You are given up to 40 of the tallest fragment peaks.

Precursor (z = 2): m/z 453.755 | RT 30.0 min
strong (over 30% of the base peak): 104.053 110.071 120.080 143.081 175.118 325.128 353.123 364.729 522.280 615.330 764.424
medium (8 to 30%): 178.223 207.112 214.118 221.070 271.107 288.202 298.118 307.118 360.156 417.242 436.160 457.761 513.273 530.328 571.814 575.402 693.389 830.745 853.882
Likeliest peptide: AAAYIELR
Posterior probability: 0.99
Runners-up: none in contention
PTMs: none; Bond coverage: 6 of 7; Measured neutral mass: 905.495 Da; Residues whose order the peaks leave open: none
Ions assigned: 175.118: y1, 288.202: y2, 417.242: y3, 530.328: y4, 693.389: y5, 764.424: y6, 143.081: b2, 214.118: b3

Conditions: The digestion used trypsin. Peptides were fragmented with HCD and the spectra were recorded on Orbitrap Fusion Lumos.